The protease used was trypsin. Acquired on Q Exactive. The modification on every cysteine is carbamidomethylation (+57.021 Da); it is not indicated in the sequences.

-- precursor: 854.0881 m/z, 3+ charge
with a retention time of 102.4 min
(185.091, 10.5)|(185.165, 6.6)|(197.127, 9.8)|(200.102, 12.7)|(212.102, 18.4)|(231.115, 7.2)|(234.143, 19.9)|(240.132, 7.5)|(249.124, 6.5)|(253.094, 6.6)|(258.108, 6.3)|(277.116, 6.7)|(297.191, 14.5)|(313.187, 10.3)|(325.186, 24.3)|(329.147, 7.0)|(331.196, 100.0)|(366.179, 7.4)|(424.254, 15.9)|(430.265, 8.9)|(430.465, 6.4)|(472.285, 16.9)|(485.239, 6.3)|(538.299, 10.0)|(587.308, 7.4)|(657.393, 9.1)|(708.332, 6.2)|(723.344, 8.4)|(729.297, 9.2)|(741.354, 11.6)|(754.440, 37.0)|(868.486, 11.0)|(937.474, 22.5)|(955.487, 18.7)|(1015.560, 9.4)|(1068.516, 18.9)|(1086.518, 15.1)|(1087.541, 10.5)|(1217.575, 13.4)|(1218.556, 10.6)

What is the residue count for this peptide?
23 amino acid residues.

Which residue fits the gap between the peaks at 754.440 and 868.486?
The step is 114.046; asparagine (N) has residue mass 114.043 and matches it.

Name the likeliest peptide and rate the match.
EFLVHDITMMAQEFNPGGLVPSK (99%)

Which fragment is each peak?
185.09	PS internal
197.13	VP internal
200.10	AQ internal
212.10	NP internal
234.14	y2
249.12	a2
253.09	HD internal
258.11	QE internal
277.12	b2
313.19	y3-H2O
325.19	PGGL internal
329.15	AQE internal
331.20	y3
366.18	HDI internal
424.25	PGGLV internal
430.27	y4
657.39	y7
723.34	b6-H2O
741.35	b6
754.44	y8
868.49	y9
937.47	b8-H2O
955.49	b8
1015.56	y10
1068.52	b9-H2O
1086.52	b9
1217.58	b10

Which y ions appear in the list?
y2, y3, y4, y7, y8, y9 and y10.

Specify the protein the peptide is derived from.
Uncharacterized protein (NITMOv2_4842, A0A0K2GJS9), residues 188 to 210.

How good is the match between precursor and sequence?
The m/z should be 854.0907 in theory, so the error is -3.0 ppm.